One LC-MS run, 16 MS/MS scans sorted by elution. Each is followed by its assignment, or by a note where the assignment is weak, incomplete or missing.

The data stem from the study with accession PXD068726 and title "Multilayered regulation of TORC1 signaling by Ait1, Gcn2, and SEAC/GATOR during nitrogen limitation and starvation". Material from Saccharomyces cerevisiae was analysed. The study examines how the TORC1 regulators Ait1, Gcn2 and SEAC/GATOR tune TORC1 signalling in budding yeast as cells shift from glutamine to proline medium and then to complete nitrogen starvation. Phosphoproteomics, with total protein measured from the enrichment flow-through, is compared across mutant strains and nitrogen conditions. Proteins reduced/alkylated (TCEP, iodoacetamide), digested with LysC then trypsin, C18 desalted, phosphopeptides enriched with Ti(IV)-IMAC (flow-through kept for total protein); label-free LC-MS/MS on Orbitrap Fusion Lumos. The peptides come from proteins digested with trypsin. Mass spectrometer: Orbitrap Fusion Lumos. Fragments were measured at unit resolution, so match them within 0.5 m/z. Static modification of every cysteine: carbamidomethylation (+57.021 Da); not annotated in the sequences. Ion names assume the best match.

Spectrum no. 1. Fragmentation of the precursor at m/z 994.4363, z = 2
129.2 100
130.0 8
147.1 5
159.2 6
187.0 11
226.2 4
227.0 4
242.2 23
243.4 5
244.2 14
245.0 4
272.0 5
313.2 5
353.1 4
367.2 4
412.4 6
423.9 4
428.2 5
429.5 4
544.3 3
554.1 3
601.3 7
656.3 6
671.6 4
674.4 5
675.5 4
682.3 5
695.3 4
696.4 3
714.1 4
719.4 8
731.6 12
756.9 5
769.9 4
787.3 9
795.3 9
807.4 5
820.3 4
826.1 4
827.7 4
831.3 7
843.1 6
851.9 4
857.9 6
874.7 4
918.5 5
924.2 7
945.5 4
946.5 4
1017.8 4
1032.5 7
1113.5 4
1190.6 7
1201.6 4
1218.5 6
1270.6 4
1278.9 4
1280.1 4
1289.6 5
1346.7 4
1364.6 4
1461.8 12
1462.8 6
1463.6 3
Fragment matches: 129.2 y1-H2O, 147.1 y1, 159.2 a2, 187.0 b2, 226.2 y2-H2O, 244.2 y2, 313.2 y3-H3PO4, 428.2 b4, 601.3 y5-H3PO4, 731.6 y14-H3PO4^2 or y13^2, 795.3 y15-H3PO4^2, 831.3 y7-H3PO4, 918.5 y8-H3PO4, 1032.5 y9-H3PO4, 1113.5 y9-NH3, 1190.6 y11-H3PO4, 1364.6 y13-H3PO4, 1461.8 y14-H3PO4, 1462.8 y14-H3PO4 13C
Best hit: GEIKPSSGTNSTECQS[Phospho]PK with an M+1 precursor
Posterior probability: 0.90
Also possible: GEIKPSSGTNST[Phospho]ECQSPK with an M+1 precursor (prob. 0.05)
Too few site-determining ions to place the modification firmly.

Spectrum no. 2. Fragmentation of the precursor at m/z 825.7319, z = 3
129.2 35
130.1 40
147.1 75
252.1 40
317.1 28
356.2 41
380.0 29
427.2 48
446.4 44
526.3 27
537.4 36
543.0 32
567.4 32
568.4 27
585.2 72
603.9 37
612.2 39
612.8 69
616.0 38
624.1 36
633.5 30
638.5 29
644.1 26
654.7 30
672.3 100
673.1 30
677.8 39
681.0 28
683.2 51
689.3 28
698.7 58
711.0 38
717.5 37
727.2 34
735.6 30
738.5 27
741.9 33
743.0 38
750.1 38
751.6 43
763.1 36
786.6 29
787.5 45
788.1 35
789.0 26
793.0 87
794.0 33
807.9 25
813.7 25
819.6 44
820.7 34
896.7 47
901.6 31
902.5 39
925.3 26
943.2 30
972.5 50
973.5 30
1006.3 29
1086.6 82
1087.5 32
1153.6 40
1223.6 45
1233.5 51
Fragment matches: 129.2 y1-H2O, 147.1 y1, 317.1 y3, 446.4 y4, 526.3 b15-H3PO4^3, 612.2 y11^2, 672.3 y6, 673.1 y6 13C, 683.2 b5, 717.5 y13^2, 738.5 b14-H3PO4^2, 787.5 b14^2, 793.0 precursor-H3PO4^3, 819.6 precursor-H2O^3, 896.7 y17^2, 901.6 y8, 972.5 y9, 973.5 y9 13C, 1006.3 b18-H2O^2 or b18-NH3^2, 1086.6 y10, 1087.5 y10 13C, 1153.6 b11-H3PO4, 1223.6 y11
Best hit: ETERS[Phospho]PSSSPIHNATKPEEAVK with an M+1 precursor
Posterior probability: 0.65
Also possible: ETERSPSSS[Phospho]PIHNATKPEEAVK with an M+1 precursor (prob. 0.15); ET[Phospho]ERSPSSSPIHNATKPEEAVK with an M+1 precursor (prob. 0.10); ETERSPSS[Phospho]SPIHNATKPEEAVK with an M+1 precursor (prob. 0.05)
Too few site-determining ions to place the modification firmly.

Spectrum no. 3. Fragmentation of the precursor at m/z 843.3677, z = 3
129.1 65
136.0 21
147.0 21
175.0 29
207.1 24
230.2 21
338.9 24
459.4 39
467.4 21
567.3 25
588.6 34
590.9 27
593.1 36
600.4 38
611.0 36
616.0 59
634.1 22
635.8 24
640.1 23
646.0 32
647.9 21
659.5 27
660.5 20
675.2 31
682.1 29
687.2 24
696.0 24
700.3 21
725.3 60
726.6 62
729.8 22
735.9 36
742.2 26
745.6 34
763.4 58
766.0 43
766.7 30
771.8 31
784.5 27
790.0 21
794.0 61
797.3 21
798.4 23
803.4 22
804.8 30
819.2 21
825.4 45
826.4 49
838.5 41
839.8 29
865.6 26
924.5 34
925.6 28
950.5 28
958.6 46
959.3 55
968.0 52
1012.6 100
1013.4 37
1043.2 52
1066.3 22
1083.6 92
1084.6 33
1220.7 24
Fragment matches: 175.0 y1, 230.2 b2, 459.4 y4, 611.0 y11^2, 659.5 y12-H2O^2, 725.3 y6 or y13^2, 766.7 y20^3, 790.0 y14^2, 825.4 y15^2, 838.5 y7, 1012.6 y9, 1013.4 y9 13C, 1066.3 y19^2, 1083.6 y10, 1084.6 y10 13C, 1220.7 y11
Best hit: KTS[Phospho]VS[Phospho]TNAENDHASSLHEGNLR with an M+1 precursor
Posterior probability: 0.35
Also possible: KTSVS[Phospho]T[Phospho]NAENDHASSLHEGNLR with an M+1 precursor (prob. 0.25); KTS[Phospho]VST[Phospho]NAENDHASSLHEGNLR with an M+1 precursor (prob. 0.15); KT[Phospho]S[Phospho]VSTNAENDHASSLHEGNLR with an M+1 precursor (prob. 0.10)
Too few site-determining ions to place the modification firmly.

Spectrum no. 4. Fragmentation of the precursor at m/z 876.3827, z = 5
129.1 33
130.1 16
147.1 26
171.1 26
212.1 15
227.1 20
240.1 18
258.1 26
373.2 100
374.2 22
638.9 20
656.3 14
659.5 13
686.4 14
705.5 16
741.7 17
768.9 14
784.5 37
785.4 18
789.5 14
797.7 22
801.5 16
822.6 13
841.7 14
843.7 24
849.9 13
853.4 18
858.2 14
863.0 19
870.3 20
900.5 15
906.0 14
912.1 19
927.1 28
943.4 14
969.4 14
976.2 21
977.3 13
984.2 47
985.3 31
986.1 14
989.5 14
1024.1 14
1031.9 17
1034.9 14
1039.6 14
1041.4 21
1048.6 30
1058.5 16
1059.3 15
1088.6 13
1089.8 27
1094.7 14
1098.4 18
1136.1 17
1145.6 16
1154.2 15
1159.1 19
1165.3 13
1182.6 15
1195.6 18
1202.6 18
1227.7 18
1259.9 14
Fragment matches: 129.1 y1-H2O, 147.1 y1, 171.1 b2, 240.1 b3-H3PO4, 258.1 y2-H2O, 373.2 y3, 374.2 y3 13C, 656.3 y6-NH3, 784.5 y14^2, 943.4 y8, 984.2 y18^2, 1041.4 y9-NH3, 1048.6 y19^2, 1058.5 y9, 1098.4 y20^2, 1182.6 b12-H3PO4
Best hit: IGS[Phospho]SADVIRADDDVSNNDEEVENGLDHGNSNDRNNADPEK with an M+1 precursor
Posterior probability: 0.70
Also possible: IGSS[Phospho]ADVIRADDDVSNNDEEVENGLDHGNSNDRNNADPEK with an M+1 precursor (prob. 0.10); IGSSADVIRADDDVS[Phospho]NNDEEVENGLDHGNSNDRNNADPEK with an M+1 precursor (prob. 0.05)
Too few site-determining ions to place the modification firmly.

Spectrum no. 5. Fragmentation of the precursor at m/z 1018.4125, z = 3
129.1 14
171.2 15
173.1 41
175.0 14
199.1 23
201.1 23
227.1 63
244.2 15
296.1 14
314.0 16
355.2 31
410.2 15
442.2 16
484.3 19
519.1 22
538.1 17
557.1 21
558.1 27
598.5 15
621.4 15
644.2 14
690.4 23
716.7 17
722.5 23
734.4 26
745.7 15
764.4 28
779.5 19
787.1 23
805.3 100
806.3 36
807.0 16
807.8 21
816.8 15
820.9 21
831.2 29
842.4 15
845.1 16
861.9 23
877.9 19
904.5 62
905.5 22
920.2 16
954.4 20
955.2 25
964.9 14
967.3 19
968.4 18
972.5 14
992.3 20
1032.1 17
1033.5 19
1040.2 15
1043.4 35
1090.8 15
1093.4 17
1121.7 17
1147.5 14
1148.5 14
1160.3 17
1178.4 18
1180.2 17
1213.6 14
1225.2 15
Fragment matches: 173.1 a2, 175.0 y1, 201.1 b2, 722.5 y13^2, 734.4 y7, 805.3 y8 or b14^2, 820.9 b15-H3PO4^2, 904.5 y9, 905.5 y9 13C, 1033.5 y10, 1147.5 y11
Best hit: TVPEQENDESDTS[Phospho]PES[Phospho]NEVATNTAATR with an M+1 precursor
Posterior probability: 0.25
Also possible: TVPEQENDES[Phospho]DTS[Phospho]PESNEVATNTAATR with an M+1 precursor (prob. 0.20); TVPEQENDESDT[Phospho]S[Phospho]PESNEVATNTAATR with an M+1 precursor (prob. 0.15); T[Phospho]VPEQENDESDTS[Phospho]PESNEVATNTAATR with an M+1 precursor (prob. 0.10)
Too few site-determining ions to place the modification firmly.

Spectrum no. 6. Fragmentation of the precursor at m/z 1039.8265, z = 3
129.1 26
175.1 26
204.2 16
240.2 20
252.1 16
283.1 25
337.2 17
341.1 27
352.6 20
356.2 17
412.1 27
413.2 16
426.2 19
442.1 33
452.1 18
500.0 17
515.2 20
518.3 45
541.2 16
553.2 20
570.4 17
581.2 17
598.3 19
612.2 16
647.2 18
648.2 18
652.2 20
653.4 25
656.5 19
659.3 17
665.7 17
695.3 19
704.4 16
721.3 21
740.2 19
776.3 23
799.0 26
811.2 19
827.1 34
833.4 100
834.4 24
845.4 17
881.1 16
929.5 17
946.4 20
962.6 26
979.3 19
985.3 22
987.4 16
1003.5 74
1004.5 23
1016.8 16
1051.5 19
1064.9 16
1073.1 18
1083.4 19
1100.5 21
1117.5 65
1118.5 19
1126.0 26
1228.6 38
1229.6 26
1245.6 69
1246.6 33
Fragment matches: 129.1 a2, 175.1 y1, 240.2 b3-H2O, 515.2 b5, 518.3 y5, 598.3 b6-H2O, 647.2 y6, 659.3 a7, 776.3 y7, 833.4 y8, 834.4 y8 13C, 845.4 b9, 946.4 y9, 1003.5 y10, 1004.5 y10 13C, 1100.5 y11-NH3, 1117.5 y11, 1118.5 y11 13C, 1228.6 y12-NH3, 1229.6 y12-NH3 13C, 1245.6 y12, 1246.6 y12 13C
Best hit: VGTEQTAASVQDN[Deamidated]GTANNIQNGLGEEGNATR
Posterior probability: 0.60
Also possible: VGTEQTAASVQDNGTAN[Deamidated]NIQNGLGEEGNATR (prob. 0.10); VGTEQTAASVQDNGTANNIQN[Deamidated]GLGEEGNATR (prob. 0.05); VGTEQTAASVQDNGTANN[Deamidated]IQNGLGEEGNATR (prob. 0.05)

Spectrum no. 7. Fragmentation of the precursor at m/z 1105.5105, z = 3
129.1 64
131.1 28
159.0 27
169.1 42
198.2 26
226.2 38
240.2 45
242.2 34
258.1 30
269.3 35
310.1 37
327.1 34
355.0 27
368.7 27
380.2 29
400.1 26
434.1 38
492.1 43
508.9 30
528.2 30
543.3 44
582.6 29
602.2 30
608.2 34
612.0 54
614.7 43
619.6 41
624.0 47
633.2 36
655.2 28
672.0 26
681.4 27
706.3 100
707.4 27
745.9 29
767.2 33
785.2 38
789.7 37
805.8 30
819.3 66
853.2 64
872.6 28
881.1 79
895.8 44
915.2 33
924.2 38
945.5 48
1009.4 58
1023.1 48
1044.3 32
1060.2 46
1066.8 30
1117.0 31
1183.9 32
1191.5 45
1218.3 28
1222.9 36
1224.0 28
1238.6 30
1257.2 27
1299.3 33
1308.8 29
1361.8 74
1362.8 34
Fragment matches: 129.1 y1-H2O, 434.1 y4, 602.2 y6-NH3, 681.4 y13^2, 706.3 y7, 707.4 y7 13C, 745.9 y14^2, 819.3 y8, 881.1 y17^2, 945.5 y18^2, 1009.4 y19^2, 1191.5 b21^2, 1299.3 b24-H3PO4^2, 1361.8 y13, 1362.8 y13 13C
Best hit: EAS[Phospho]QEDDNNNVEKPSSKPAFNLISNAGTEK with an M+1 precursor
Posterior probability: 0.70
Also possible: EASQEDDNNNVEKPS[Phospho]SKPAFNLISNAGTEK with an M+1 precursor (prob. 0.10); EASQEDDNNNVEKPSS[Phospho]KPAFNLISNAGTEK with an M+1 precursor (prob. 0.05)
Too few site-determining ions to place the modification firmly.

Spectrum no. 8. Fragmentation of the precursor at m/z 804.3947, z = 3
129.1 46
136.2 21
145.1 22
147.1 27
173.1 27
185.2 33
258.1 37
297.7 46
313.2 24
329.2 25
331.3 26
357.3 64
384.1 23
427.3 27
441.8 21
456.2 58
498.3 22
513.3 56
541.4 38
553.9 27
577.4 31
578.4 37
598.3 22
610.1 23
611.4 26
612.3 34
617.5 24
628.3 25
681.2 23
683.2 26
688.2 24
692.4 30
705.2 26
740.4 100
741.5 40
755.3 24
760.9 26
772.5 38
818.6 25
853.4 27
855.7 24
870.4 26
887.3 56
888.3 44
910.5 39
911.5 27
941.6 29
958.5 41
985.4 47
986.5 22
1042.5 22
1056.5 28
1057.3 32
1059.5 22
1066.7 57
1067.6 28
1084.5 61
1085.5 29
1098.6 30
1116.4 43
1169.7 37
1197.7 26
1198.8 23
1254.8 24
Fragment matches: 129.1 a1 or y1-H2O, 147.1 y1, 258.1 b2, 313.2 y3-H2O, 329.2 a3, 331.3 y3, 357.3 b3, 427.3 b8^2, 498.3 y4, 513.3 y5-H3PO4, 541.4 b5, 611.4 y5, 612.3 b6, 628.3 y6-H3PO4 or b13^2, 740.4 b7, 741.5 b7 13C, 853.4 b8, 870.4 y8, 910.5 b9, 911.5 b9 13C, 958.5 y10-H3PO4, 985.4 y9, 986.5 y9 13C, 1056.5 y10, 1059.5 y11-H3PO4, 1084.5 b11, 1085.5 b11 13C, 1197.7 b12, 1198.8 b12 13C, 1254.8 b13
Best hit: RTVPSAQLGSSIGTAN[Deamidated]GSDLS[Phospho]PSK
Posterior probability: 0.90
Also possible: none found

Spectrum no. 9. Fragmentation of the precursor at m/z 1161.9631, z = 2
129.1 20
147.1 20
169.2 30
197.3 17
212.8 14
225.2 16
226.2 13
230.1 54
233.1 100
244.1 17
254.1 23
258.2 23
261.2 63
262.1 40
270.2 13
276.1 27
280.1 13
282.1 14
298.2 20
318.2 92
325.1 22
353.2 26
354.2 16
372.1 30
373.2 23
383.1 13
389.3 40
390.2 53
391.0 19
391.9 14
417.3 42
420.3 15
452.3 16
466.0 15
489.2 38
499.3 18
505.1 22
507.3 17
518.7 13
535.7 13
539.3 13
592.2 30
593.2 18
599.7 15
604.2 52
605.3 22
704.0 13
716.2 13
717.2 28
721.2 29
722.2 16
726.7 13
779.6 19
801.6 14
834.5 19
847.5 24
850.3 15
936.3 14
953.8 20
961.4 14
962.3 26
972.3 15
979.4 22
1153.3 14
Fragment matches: 129.1 y1-H2O, 147.1 y1, 233.1 a2, 258.2 y2-H2O, 261.2 b2, 276.1 y2, 318.2 b3, 389.3 a4, 417.3 b4, 505.1 y4, 592.2 y5, 721.2 y6, 722.2 y6 13C, 850.3 y7, 961.4 y8-H2O, 962.3 y8-NH3, 979.4 y8
Best hit: M[Oxidation]IGVLNNSSES[Phospho]DEEESNDEK with an M+1 precursor
Posterior probability: 0.50
Also possible: M[Oxidation]IGVLNNSS[Phospho]ESDEEESNDEK with an M+1 precursor (prob. 0.30); M[Oxidation]IGVLNNS[Phospho]SESDEEESNDEK with an M+1 precursor (prob. 0.20)
Too few site-determining ions to place the modification firmly.

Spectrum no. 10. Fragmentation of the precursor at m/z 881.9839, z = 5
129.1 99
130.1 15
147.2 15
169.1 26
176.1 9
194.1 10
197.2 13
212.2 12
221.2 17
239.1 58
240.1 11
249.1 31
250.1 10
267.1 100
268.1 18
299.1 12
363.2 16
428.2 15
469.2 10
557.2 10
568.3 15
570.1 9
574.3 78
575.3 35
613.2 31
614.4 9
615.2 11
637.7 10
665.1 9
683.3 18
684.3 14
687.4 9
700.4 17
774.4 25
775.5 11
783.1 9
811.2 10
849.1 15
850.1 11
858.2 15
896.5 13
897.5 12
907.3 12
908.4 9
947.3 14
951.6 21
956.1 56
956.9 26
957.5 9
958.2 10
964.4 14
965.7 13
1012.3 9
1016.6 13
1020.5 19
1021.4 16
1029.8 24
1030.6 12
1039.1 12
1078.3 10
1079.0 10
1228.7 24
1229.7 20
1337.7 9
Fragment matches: 129.1 y1-H2O, 147.2 y1, 239.1 a2, 249.1 b2-H2O, 267.1 b2, 363.2 y3, 557.2 y5-NH3, 574.3 y5, 575.3 y5 13C, 687.4 y6, 774.4 y7, 775.5 y7 13C, 956.1 b15^2 or y18^2, 964.4 b16-H3PO4^2, 1016.6 y9, 1020.5 y19^2, 1078.3 b18-H3PO4^2, 1228.7 y11, 1229.7 y11 13C
Best hit: HEPYS[Phospho]QRFGS[Phospho]DTDDDDIDLKPVEGGKDPDNQSLPNSEK with an M+1 precursor
Posterior probability: 0.35
Also possible: HEPY[Phospho]SQRFGS[Phospho]DTDDDDIDLKPVEGGKDPDNQSLPNSEK with an M+1 precursor (prob. 0.15); HEPY[Phospho]S[Phospho]QRFGSDTDDDDIDLKPVEGGKDPDNQSLPNSEK with an M+1 precursor (prob. 0.15); HEPYSQRFGS[Phospho]DT[Phospho]DDDDIDLKPVEGGKDPDNQSLPNSEK with an M+1 precursor (prob. 0.10)
Too few site-determining ions to place the modification firmly.

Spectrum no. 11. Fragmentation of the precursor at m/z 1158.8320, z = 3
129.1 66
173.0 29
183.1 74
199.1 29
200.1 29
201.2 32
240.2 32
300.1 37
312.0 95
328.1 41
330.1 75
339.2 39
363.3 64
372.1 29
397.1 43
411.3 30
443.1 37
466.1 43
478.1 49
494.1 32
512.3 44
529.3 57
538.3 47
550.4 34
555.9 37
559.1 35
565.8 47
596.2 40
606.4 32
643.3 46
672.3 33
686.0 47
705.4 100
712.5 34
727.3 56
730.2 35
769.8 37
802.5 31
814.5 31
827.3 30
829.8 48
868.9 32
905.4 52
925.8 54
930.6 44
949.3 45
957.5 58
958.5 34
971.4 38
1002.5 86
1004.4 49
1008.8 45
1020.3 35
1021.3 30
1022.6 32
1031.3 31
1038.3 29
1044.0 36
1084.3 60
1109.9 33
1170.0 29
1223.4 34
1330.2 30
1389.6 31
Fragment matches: 129.1 y1-H2O, 173.0 a2, 183.1 b2-H2O, 201.2 b2, 330.1 b3, 363.3 y3, 411.3 b4-H2O, 512.3 b5-H2O, 606.4 y5, 705.4 y6, 827.3 b15-H2O^2, 905.4 y8, 957.5 b9, 958.5 b9 13C, 1008.8 y17^2
Best hit: EAEVTAELNKENEDVEVDT[Phospho]EEDAEVENSEK with an M+1 precursor
Posterior probability: 0.65
Also possible: EAEVT[Phospho]AELNKENEDVEVDTEEDAEVENSEK with an M+1 precursor (prob. 0.20)
Too few site-determining ions to place the modification firmly.

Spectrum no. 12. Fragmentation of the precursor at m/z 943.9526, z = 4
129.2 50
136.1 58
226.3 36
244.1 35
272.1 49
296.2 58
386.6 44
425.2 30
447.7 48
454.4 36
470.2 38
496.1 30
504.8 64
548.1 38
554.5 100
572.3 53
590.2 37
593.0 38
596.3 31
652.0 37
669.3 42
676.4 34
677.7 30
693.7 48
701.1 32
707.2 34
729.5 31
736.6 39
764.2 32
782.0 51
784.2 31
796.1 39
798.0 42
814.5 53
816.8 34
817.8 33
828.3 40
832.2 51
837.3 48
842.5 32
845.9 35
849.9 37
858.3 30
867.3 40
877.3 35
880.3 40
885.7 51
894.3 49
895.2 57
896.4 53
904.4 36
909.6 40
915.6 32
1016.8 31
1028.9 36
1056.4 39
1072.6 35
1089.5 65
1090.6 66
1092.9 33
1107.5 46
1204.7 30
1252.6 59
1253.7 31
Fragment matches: 136.1 imm(Y), 272.1 y2, 447.7 b8^2, 504.8 b9^2, 554.5 b10^2, 572.3 y5, 814.5 y7, 894.3 b8, 1089.5 y9, 1107.5 b10, 1252.6 y10, 1253.7 y10 13C
Best hit: HPTSTQNQNVLLNEQFSPNNQQYFQNQGENPR with an M+1 precursor
Posterior probability: 0.90
Also possible: none found

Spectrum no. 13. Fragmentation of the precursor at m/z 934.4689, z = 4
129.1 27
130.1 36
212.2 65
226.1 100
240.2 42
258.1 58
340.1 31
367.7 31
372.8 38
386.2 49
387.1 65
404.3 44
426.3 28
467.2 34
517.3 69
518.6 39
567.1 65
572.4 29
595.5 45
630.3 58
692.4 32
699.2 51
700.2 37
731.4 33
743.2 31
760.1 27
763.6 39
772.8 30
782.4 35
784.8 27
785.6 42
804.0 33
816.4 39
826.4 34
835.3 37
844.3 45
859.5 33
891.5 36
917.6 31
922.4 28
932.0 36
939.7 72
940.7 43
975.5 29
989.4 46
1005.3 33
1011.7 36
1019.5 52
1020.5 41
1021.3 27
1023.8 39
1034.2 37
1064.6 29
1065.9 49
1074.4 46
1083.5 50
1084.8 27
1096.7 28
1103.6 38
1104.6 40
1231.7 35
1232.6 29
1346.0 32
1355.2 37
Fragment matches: 129.1 y1-H2O, 404.3 y3, 517.3 y4, 630.3 y5, 731.4 y6, 816.4 b8, 826.4 b15^2 or b16-H3PO4^2, 835.3 b23^3, 859.5 y7, 939.7 b17^2, 989.4 b18^2, 1034.2 b20-H3PO4^2, 1103.6 y9, 1231.7 y10, 1232.6 y10 13C
Best hit: SGSVEQEVSKS[Phospho]PTRVPEVSTPQLQDEQTLIQEK with an M+1 precursor
Posterior probability: 0.45
Also possible: SGSVEQEVSKSPTRVPEVST[Phospho]PQLQDEQTLIQEK with an M+1 precursor (prob. 0.10); SGSVEQEVS[Phospho]KSPTRVPEVSTPQLQDEQTLIQEK with an M+1 precursor (prob. 0.05); SGS[Phospho]VEQEVSKSPTRVPEVSTPQLQDEQTLIQEK with an M+1 precursor (prob. 0.05)
Too few site-determining ions to place the modification firmly.

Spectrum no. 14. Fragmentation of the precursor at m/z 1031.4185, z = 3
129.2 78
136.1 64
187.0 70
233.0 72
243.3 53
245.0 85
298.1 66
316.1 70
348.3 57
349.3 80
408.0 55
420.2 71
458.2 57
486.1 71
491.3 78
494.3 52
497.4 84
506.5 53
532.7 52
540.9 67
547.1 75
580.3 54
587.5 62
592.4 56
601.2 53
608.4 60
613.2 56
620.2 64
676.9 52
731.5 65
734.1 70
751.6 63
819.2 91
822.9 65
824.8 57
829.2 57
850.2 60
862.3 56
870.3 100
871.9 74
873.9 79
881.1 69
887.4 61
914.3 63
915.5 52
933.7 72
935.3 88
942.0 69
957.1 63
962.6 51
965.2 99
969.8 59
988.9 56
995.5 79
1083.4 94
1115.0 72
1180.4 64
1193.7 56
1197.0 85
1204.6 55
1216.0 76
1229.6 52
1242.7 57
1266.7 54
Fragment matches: 129.2 y1-H2O, 233.0 a2, 349.3 y3, 420.2 y4, 491.3 y5, 620.2 y6, 873.9 y16^2, 935.3 y9, 1229.6 y11
Best hit: FIEATKES[Phospho]DEDSDADEFFDAEEAASDK with an M+1 precursor
Posterior probability: 0.40
Also possible: FIEAT[Phospho]KESDEDSDADEFFDAEEAASDK with an M+1 precursor (prob. 0.40); FIEATKESDEDS[Phospho]DADEFFDAEEAASDK with an M+1 precursor (prob. 0.05)
Too few site-determining ions to place the modification firmly.

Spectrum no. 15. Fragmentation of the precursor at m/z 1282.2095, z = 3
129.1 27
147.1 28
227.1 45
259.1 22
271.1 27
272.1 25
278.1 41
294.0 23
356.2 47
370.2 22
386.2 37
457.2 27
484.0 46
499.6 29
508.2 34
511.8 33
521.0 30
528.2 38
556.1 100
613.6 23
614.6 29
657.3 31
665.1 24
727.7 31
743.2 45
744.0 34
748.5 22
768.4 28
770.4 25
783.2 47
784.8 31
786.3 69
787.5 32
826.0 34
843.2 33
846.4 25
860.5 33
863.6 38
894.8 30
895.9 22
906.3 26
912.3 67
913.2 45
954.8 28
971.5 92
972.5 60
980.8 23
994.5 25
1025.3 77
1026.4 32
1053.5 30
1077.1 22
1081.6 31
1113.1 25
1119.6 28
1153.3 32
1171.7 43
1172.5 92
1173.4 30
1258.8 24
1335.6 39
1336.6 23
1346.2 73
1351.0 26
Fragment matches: 129.1 y1-H2O, 147.1 y1, 271.1 b2, 278.1 y2, 386.2 b3, 457.2 b4, 508.2 y4, 521.0 b10-H3PO4^2, 556.1 b5, 657.3 b6, 665.1 b18^3, 727.7 b14-H3PO4^2, 783.2 y6, 786.3 b7, 843.2 b8, 912.3 y7, 913.2 y7 13C, 971.5 b9, 972.5 b9 13C, 1025.3 y8, 1026.4 y8 13C, 1077.1 b20-H3PO4^2, 1113.1 b28^3, 1172.5 y9, 1173.4 y9 13C, 1335.6 y10
Best hit: NRDAVTEGKS[Phospho]LEGDLTPEEEEEYFIECDDDMK with an M+1 precursor
Posterior probability: 0.60
Also possible: NRDAVTEGKSLEGDLT[Phospho]PEEEEEYFIECDDDMK with an M+1 precursor (prob. 0.35)
Too few site-determining ions to place the modification firmly.

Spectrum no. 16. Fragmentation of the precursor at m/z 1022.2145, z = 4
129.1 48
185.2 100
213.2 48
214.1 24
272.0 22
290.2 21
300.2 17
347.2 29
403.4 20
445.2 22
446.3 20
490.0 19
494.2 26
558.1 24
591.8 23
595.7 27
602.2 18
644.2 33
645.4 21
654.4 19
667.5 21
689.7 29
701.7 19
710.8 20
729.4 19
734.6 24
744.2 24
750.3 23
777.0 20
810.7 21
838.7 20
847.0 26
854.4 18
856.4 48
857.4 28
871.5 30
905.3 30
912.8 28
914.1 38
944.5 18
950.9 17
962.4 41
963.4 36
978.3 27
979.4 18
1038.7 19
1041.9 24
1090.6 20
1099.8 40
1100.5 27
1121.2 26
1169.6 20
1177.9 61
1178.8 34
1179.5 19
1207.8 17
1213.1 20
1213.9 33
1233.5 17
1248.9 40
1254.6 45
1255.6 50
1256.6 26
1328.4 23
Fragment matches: 129.1 y1-H2O, 185.2 a2, 213.2 b2, 300.2 b3, 347.2 y3, 494.2 y4, 654.4 y5, 667.5 b13-H3PO4^2, 750.3 y6-H2O, 847.0 y14^2, 856.4 b8, 857.4 b8 13C, 1041.9 y17^2, 1090.6 b22-H3PO4^2 or y18-H2O^2, 1099.8 y18^2, 1177.9 y20^2, 1213.1 y21^2, 1248.9 y22^2, 1254.6 y10
Best hit: VLSDSLKLPS[Phospho]PTLSAAAGVDDCDGEDHPTCQNCFTVK with an M+1 precursor
Posterior probability: 0.70
Also possible: VLSDSLKLPSPT[Phospho]LSAAAGVDDCDGEDHPTCQNCFTVK with an M+1 precursor (prob. 0.10)
Too few site-determining ions to place the modification firmly.